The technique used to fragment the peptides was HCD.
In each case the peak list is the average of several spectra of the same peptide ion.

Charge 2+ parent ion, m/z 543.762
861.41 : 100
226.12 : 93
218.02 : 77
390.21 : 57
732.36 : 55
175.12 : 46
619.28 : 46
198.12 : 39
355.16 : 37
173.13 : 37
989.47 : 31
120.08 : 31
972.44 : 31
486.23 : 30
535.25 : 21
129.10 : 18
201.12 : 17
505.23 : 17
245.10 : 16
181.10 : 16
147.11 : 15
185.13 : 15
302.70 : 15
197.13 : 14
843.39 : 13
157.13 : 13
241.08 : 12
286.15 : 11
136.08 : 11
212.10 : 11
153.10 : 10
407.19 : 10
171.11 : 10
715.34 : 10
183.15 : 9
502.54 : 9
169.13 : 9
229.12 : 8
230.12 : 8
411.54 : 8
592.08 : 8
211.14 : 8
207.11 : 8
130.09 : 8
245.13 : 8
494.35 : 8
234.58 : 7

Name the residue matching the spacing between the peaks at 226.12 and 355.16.
Gap of 129.04 observed, consistent with residue mass 129.04 for glutamate (E).

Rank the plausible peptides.
PQELNDSQR (confident)

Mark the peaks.
175.12	y1
390.21	y3
505.23	y4
619.28	y5
732.36	y6
861.41	y7
989.47	y8
226.12	b2
355.16	b3
286.15	y2-NH3
715.34	y6-NH3
843.39	y7-H2O
972.44	y8-NH3
486.23	y8-H2O 2+
198.12	a2
535.25	precursor-NH3 2+

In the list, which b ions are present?
b2 and b3.

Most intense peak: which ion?
The ion y7 accounts for m/z 861.41: the last 7 residues (ELNDSQR), charge 1+.

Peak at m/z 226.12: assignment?
That's b2 at m/z 226.12, in other words the first 2 residues (PQ), charge 1+.

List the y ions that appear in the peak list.
y1, y3, y4, y5, y6, y7 and y8.